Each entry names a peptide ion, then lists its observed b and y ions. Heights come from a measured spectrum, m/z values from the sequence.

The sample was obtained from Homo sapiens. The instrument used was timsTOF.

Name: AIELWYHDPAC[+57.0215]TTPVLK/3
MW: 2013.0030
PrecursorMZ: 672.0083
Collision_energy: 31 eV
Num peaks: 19
314.171 65 b3
427.255 40 b4
456.318 100 y4
493.771 29 y9^2
551.284 71 y10^2
557.366 23 y5
619.814 74 y11^2
658.413 20 y6
701.345 31 y12^2
729.330 27 b12^2
794.385 48 y13^2
818.444 14 y7
850.927 42 y14^2
889.481 35 y8
915.448 58 y15^2
986.534 14 y9
1101.561 9 y10
1196.573 34 b10
1238.620 27 y11

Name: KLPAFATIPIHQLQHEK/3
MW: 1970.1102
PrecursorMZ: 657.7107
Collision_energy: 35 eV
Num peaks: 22
365.218 57 b7^2
410.276 34 b4
460.241 53 y7^2
516.783 35 y8^2
541.273 47 y4
565.309 33 y9^2
621.851 45 y10^2
628.382 35 b6
654.357 38 y5
659.388 49 b12^2
707.894 46 y12^2
781.428 62 y13^2
782.416 42 y6
816.946 49 y14^2
865.473 40 y15^2
919.474 16 y7
1032.558 100 y8
1052.650 6 b10
1129.611 71 y9
1242.695 14 y10
1343.743 35 y11
1414.780 6 y12

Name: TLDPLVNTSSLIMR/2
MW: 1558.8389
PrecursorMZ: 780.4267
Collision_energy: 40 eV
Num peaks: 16
215.139 39 b2
330.166 100 b3
419.243 46 y3
427.219 52 b4
540.303 7 b5
619.360 16 y5
639.371 33 b6
706.392 61 y6
753.414 34 b7
807.439 37 y7
921.482 60 y8
941.494 32 b9
1020.551 24 y9
1133.635 31 y10
1230.688 33 y11
1345.714 29 y12

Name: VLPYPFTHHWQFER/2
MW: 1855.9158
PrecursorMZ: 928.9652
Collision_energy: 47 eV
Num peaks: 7
310.213 100 b3
717.397 63 b6
765.368 70 y5
902.427 84 y6
1039.486 53 y7
1278.642 60 b10
1384.655 23 y10

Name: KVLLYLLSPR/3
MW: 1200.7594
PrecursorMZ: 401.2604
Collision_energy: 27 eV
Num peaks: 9
228.171 97 b2
272.172 73 y2
359.204 100 y3
454.339 80 b4
472.288 86 y4
585.372 41 y5
617.402 92 b5
730.486 89 b6
748.435 27 y6

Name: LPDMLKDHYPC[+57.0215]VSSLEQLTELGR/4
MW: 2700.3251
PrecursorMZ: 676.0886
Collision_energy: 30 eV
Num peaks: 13
345.224 75 y3
457.212 22 b4
474.267 94 y4
575.315 81 y5
685.815 91 b11^2
688.399 56 y6
735.349 34 b12^2
816.457 48 y7
822.381 29 b14^2
878.923 47 b15^2
943.445 69 b16^2
944.965 100 y16^2
1007.474 46 b17^2

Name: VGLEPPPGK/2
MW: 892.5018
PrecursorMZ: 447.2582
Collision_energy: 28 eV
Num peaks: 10
204.134 36 y2
270.181 40 b3
301.187 54 y3
398.240 100 y4
495.293 62 y5
496.277 24 b5
593.329 52 b6
624.335 49 y6
737.419 10 y7
794.441 80 y8

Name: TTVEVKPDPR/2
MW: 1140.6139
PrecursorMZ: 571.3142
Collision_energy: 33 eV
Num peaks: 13
203.103 96 b2
272.172 71 y2
387.199 30 y3
431.214 55 b4
484.251 30 y4
530.282 60 b5
612.346 45 y5
658.377 26 b6
711.415 29 y6
755.430 32 b7
840.457 63 y7
870.457 100 b8
939.526 38 y8